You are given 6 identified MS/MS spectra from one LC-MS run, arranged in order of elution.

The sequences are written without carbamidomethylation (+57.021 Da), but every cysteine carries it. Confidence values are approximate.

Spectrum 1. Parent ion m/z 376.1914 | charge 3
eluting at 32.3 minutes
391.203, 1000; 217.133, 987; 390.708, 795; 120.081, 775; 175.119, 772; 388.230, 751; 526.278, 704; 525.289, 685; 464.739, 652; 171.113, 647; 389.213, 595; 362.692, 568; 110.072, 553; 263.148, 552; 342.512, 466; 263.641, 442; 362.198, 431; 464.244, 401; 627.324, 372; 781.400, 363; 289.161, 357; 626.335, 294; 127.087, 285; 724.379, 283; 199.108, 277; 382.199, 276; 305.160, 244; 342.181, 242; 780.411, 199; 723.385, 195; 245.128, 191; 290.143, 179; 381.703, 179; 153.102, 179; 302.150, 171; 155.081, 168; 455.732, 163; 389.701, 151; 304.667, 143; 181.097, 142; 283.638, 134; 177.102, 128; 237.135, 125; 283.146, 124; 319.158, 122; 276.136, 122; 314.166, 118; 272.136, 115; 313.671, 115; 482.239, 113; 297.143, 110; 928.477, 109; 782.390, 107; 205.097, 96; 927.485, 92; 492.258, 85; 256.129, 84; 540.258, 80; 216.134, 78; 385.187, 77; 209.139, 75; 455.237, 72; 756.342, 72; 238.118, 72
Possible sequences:
1. TPFGPTHVN[Deamidated]R (prob. 99%)
Theoretical neutral mass: 1125.5567 Da | Protein match: Radial spoke head protein 9 homolog (RSPH9, Q9H1X1) | Taxon: Homo sapiens
Assignments:
| m/z | ion |
|---|---|
| 110.072 | Imm-H |
| 120.081 | Imm-F |
| 127.087 | GP-CO internal |
| 155.081 | GP internal |
| 171.113 | a2 |
| 175.119 | y1 |
| 177.102 | FG-CO internal |
| 181.097 | b2-H2O |
| 199.108 | b2 |
| 205.097 | FG internal |
| 209.139 | HV-CO internal |
| 217.133 | PF-CO internal |
| 237.135 | HV internal |
| 238.118 | GPT-H2O internal |
| 245.128 | PF internal |
| 256.129 | GPT internal |
| 263.641 | y4^2+ |
| 272.136 | y2-H2O |
| 290.143 | y2 |
| 302.150 | PFG internal |
| 305.160 | y5-H2O^2+ |
| 314.166 | y5^2+ |
| 342.512 | y9^3+ |
| 362.692 | y6^2+ |
| 382.199 | y7-H2O^2+ |
| 385.187 | b4-H2O |
| 389.213 | y3 |
| 391.203 | y7^2+ |
| 455.732 | y8-H2O^2+ |
| 464.739 | y8^2+ |
| 482.239 | b5-H2O |
| 526.278 | y4 |
| 627.324 | y5 |
| 724.379 | y6 |
| 781.400 | y7 |
| 928.477 | y8 |

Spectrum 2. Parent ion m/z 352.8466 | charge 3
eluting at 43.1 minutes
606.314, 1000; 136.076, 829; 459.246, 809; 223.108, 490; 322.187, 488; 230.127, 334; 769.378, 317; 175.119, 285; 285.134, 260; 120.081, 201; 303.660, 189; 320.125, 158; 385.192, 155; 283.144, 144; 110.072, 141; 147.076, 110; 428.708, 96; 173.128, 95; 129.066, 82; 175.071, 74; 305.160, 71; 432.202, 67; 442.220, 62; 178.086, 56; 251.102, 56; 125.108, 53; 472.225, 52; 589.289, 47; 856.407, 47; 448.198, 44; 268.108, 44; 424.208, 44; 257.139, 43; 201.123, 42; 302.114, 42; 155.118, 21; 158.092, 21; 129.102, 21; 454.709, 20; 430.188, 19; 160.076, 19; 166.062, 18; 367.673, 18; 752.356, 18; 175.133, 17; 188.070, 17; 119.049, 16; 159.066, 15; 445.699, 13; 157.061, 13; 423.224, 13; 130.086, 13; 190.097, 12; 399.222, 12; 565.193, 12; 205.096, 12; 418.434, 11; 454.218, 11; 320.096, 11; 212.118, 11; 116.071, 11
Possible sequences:
1. LSSYFHFR (prob. 99%)
Theoretical neutral mass: 1055.5189 Da | Protein match: Radial spoke head protein 9 homolog (RSPH9, Q9H1X1) | Taxon: Homo sapiens
Assignments:
| m/z | ion |
|---|---|
| 110.072 | Imm-H |
| 120.081 | Imm-F |
| 136.076 | Imm-Y |
| 147.076 | SS-CO internal |
| 157.061 | SS-H2O internal |
| 158.092 | y1-NH3 |
| 173.128 | a2 |
| 175.071 | SS internal |
| 175.119 | y1 |
| 201.123 | b2 |
| 223.108 | SY-CO internal |
| 230.127 | y3^2+ |
| 251.102 | SY internal |
| 257.139 | FH-CO internal |
| 285.134 | FH internal |
| 303.660 | y4^2+ |
| 305.160 | y2-NH3 |
| 322.187 | y2 |
| 385.192 | y5^2+ |
| 428.708 | y6^2+ |
| 432.202 | FHF internal |
| 442.220 | y3-NH3 |
| 448.198 | YFH internal |
| 459.246 | y3 |
| 472.225 | y7^2+ |
| 589.289 | y4-NH3 |
| 606.314 | y4 |
| 752.356 | y5-NH3 |
| 769.378 | y5 |
| 856.407 | y6 |

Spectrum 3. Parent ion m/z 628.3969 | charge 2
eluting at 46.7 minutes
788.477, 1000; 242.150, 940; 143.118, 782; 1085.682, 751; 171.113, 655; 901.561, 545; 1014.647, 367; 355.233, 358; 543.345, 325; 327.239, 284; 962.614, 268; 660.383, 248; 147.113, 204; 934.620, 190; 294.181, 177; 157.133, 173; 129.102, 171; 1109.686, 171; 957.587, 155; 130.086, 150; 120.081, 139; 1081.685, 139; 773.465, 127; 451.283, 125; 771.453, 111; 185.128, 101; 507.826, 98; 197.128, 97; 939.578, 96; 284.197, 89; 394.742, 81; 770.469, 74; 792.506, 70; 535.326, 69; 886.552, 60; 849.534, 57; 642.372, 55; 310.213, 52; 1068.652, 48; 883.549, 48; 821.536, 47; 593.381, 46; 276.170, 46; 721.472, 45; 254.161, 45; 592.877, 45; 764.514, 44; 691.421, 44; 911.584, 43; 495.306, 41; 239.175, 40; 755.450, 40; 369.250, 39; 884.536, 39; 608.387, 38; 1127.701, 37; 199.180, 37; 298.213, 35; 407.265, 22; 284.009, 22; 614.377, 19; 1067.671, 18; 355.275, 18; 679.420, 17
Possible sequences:
1. AVAIIPRGALFK (prob. 99%)
Theoretical neutral mass: 1254.7812 Da | Protein match: Radial spoke head protein 9 homolog (RSPH9, Q9H1X1) | Taxon: Homo sapiens
Assignments:
| m/z | ion |
|---|---|
| 120.081 | Imm-F |
| 129.102 | y1-H2O |
| 130.086 | y1-NH3 |
| 143.118 | a2 |
| 147.113 | y1 |
| 157.133 | AI-CO internal |
| 171.113 | b2 |
| 185.128 | AI internal |
| 242.150 | b3 |
| 254.161 | PR internal |
| 276.170 | y2-H2O |
| 284.197 | VAI internal |
| 294.181 | y2 |
| 298.213 | AII internal |
| 327.239 | a4 |
| 355.233 | b4 |
| 394.742 | y7^2+ |
| 407.265 | y3 |
| 451.283 | y8^2+ |
| 495.306 | PRGAL internal |
| 507.826 | y9^2+ |
| 535.326 | y5 |
| 543.345 | y10^2+ |
| 592.877 | y11^2+ |
| 593.381 | y11^2+ 13C |
| 642.372 | PRGALF internal |
| 691.421 | y6 |
| 721.472 | b7 |
| 771.453 | y7-NH3 |
| 788.477 | y7 |
| 821.536 | a9 |
| 849.534 | b9 |
| 884.536 | y8-NH3 |
| 901.561 | y8 |
| 934.620 | a10 |
| 962.614 | b10 |
| 1014.647 | y9 |
| 1068.652 | y10-NH3 |
| 1081.685 | a11 |
| 1085.682 | y10 |
| 1109.686 | b11 |

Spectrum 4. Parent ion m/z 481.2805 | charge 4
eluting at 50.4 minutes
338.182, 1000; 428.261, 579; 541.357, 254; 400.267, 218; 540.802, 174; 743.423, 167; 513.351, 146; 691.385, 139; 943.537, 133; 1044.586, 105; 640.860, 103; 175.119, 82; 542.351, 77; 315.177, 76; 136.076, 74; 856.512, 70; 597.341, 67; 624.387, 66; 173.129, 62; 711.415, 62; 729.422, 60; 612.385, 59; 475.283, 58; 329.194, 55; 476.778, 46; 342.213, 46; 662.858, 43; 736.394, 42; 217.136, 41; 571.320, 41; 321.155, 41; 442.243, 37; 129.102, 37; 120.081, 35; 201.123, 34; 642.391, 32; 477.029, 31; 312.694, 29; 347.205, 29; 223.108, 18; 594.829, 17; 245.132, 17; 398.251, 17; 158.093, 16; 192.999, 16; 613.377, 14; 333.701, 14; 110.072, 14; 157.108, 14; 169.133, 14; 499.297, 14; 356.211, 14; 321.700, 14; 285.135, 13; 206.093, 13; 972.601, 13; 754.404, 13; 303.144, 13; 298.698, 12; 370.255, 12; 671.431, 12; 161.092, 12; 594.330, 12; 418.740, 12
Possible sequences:
1. RASLLTSLMLVKRDYR (prob. 99%)
Theoretical neutral mass: 1921.0931 Da | Protein match: Radial spoke head protein 9 homolog (RSPH9, Q9H1X1) | Taxon: Homo sapiens
Assignments:
| m/z | ion |
|---|---|
| 136.076 | Imm-Y |
| 157.108 | y1-H2O |
| 158.093 | b3^2+ |
| 173.129 | SL-CO internal |
| 175.119 | y1 |
| 201.123 | SL internal |
| 217.136 | LM-CO internal |
| 245.132 | LM internal |
| 312.694 | b6-H2O^2+ |
| 315.177 | b3 |
| 321.155 | y2-NH3 |
| 321.700 | b6^2+ |
| 338.182 | y2 |
| 356.211 | b7-H2O^2+ |
| 400.267 | a4 |
| 418.740 | y6^2+ |
| 428.261 | b4 |
| 475.283 | y7^2+ |
| 476.778 | prec-H2O^4+ |
| 477.029 | prec-NH3^4+ |
| 499.297 | VKRD internal |
| 540.802 | y8^2+ |
| 597.341 | y9^2+ |
| 624.387 | b6-H2O |
| 640.860 | y10^2+ |
| 642.391 | b6 |
| 691.385 | y11^2+ |
| 711.415 | b7-H2O |
| 729.422 | b7 |

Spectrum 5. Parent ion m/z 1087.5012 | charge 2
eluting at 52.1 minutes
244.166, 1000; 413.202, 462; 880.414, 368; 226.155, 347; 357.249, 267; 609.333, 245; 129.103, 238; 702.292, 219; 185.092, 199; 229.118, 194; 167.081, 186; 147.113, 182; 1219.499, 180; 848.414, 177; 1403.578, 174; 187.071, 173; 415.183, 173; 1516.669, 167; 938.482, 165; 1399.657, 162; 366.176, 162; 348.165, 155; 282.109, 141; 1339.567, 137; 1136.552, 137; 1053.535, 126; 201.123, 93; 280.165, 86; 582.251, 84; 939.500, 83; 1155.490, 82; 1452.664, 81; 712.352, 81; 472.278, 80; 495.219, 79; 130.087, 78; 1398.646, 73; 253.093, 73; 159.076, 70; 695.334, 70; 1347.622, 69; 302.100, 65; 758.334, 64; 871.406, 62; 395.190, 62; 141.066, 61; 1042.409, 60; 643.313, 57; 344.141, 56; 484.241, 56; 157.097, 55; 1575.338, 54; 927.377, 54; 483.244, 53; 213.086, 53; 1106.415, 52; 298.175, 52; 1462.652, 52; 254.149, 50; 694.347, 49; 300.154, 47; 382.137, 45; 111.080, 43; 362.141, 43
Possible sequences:
1. ADLDPSLDFM[Oxidation]DSLEHDIPK (prob. 99%)
Theoretical neutral mass: 2172.9885 Da | Protein match: Radial spoke head protein 9 homolog (RSPH9, Q9H1X1) | Taxon: Homo sapiens
Assignments:
| m/z | ion |
|---|---|
| 129.103 | y1-H2O |
| 130.087 | y1-NH3 |
| 147.113 | y1 |
| 159.076 | a2 |
| 187.071 | b2 |
| 226.155 | y2-H2O |
| 244.166 | y2 |
| 280.165 | PSL-H2O internal |
| 298.175 | PSL internal |
| 300.154 | b3 |
| 357.249 | y3 |
| 366.176 | HDI internal |
| 382.137 | EHD internal |
| 413.202 | LDPS internal |
| 415.183 | b4 |
| 472.278 | y4 |
| 495.219 | LEHD internal |
| 609.333 | y5 |
| 694.347 | b7-H2O |
| 712.352 | b7 |
| 848.414 | y15-CH4SO^2+ |
| 871.406 | y15-H2O^2+ |
| 880.414 | y15^2+ |
| 1136.552 | y10-CH4SO |
| 1347.622 | y11 |
| 1398.646 | y12-CH4SO |
| 1462.652 | y12 |

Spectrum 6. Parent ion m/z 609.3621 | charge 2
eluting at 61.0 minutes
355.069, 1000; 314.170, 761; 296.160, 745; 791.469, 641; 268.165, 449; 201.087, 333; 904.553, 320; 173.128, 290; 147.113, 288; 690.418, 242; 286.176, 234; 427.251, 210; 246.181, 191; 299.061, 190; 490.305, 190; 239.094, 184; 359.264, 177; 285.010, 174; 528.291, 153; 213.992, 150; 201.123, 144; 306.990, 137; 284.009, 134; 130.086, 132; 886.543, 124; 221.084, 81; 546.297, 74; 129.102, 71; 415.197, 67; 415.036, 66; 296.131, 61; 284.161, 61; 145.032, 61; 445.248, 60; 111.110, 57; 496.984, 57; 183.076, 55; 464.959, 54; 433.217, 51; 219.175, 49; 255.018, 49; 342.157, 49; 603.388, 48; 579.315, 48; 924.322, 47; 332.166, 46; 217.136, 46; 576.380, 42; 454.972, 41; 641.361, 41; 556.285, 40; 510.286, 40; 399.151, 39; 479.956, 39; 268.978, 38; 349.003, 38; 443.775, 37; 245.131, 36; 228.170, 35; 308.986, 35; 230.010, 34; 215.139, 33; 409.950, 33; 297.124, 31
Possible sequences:
1. [Acetyl]-ASLLTSLMLVK (prob. 99%)
Theoretical neutral mass: 1216.7101 Da | Protein match: Radial spoke head protein 9 homolog (RSPH9, Q9H1X1) | Taxon: Homo sapiens
Assignments:
| m/z | ion |
|---|---|
| 129.102 | y1-H2O |
| 130.086 | y1-NH3 |
| 147.113 | y1 |
| 173.128 | SL-CO internal |
| 183.076 | b2-H2O |
| 201.087 | b2 |
| 201.123 | SL internal |
| 215.139 | LT internal |
| 217.136 | LM-CO internal |
| 228.170 | y2-H2O |
| 245.131 | LM internal |
| 246.181 | y2 |
| 286.176 | a3 |
| 296.160 | b3-H2O |
| 314.170 | b3 |
| 359.264 | y3 |
| 427.251 | b4 |
| 443.775 | y8-H2O^2+ |
| 445.248 | SLML internal |
| 490.305 | y4 |
| 510.286 | b5-H2O |
| 603.388 | y5 |
| 690.418 | y6 |
| 791.469 | y7 |
| 886.543 | y8-H2O |
| 904.553 | y8 |

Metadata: Sample: Homo sapiens. The proteins underwent trypsin digestion. Precursors were fragmented using HCD.